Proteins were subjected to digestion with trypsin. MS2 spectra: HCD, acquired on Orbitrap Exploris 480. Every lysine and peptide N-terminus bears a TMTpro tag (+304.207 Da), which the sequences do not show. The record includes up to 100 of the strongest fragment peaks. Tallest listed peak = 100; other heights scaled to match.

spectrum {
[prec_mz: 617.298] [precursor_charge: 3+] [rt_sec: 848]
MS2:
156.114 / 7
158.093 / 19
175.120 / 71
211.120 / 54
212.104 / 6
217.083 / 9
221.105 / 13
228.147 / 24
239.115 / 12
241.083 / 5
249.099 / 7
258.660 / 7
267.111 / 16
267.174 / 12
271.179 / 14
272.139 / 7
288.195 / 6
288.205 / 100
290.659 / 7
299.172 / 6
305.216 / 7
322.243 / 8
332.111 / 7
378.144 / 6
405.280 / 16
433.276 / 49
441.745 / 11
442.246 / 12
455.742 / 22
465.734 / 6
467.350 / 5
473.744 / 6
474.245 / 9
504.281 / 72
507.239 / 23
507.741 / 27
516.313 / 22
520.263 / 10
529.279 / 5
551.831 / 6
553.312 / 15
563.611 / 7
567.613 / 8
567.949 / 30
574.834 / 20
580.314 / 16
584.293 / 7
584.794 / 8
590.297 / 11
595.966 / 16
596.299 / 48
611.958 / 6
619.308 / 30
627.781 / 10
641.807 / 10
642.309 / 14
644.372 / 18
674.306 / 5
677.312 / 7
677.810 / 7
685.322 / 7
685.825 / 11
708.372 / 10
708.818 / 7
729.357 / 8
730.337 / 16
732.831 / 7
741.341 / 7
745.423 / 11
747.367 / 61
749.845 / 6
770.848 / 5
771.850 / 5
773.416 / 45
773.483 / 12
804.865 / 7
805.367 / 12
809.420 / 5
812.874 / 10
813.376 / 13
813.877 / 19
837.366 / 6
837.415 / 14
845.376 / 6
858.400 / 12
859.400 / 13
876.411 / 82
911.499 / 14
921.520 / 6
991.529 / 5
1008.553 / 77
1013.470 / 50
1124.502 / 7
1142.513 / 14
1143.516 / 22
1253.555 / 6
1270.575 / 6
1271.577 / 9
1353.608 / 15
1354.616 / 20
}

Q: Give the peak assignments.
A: 175.120: y1, 288.205: y2, 504.281: y4, 619.308: y5, 747.367: y6, 876.411: y7, 1013.470: y8, 507.239: y8^2, 1142.513: y9, 1270.575: y10, 433.276: b1, 580.314: b2, 708.372: b3, 837.415: b4, 158.093: y1-17, 271.179: y2-17, 729.357: y6-18, 730.337: y6-17, 858.400: y7-18, 1124.502: y9-18, 1253.555: y10-17, 1353.608: y11-64, 516.313: b2-64, 644.372: b3-64, 773.416: b4-64, 405.280: a1, 809.420: a4, 595.966: prec-64^3, 217.083: internal SE, 239.115: internal EH-28, 249.099: internal EH-18, 267.111: internal EH, 332.111: internal DSE, 305.216: cleaved tag, 507.741: y8^2 13C, 859.400: y7-18 13C, 1271.577: y10 13C, 1354.616: y11-64 13C

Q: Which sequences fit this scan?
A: QM[+15.9949]QEHEQDSELR (prob. 0.99)

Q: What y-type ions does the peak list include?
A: y1, y2, y4, y5, y6, y7, y8, y9 and y10.

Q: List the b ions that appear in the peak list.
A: b1, b2, b3 and b4.

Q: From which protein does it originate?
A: Serine/threonine-protein kinase TAO1 (Taok1, Q5F2E8), residues 450 to 461.

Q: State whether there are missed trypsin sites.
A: None.